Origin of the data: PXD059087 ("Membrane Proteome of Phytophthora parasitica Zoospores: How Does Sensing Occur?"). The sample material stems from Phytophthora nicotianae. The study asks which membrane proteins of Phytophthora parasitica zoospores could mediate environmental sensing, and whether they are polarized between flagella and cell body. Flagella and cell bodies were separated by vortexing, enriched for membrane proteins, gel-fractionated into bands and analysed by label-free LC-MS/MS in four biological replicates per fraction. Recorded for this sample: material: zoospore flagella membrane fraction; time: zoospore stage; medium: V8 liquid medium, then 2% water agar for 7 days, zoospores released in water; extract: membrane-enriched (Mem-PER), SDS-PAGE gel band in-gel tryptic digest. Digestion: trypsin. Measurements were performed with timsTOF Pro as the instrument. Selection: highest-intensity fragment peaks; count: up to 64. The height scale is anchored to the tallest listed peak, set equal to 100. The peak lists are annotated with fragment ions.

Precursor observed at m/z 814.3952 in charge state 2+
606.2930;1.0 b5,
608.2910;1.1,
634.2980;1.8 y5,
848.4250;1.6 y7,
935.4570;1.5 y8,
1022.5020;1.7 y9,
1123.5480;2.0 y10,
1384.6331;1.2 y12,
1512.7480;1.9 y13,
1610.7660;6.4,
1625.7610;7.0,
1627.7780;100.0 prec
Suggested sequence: DKNFTSSTLIGEC(cam)R (prob. 90%)
Modified residues: carbamidomethylation on C13
Formula: C67H110N20O25S
Matched intensity: 89%
Bond coverage: 7 of 13
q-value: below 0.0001
Protein: Extended synaptotagmin-1 (AM587_10014272, W2IRC4)
Organism: Phytophthora nicotianae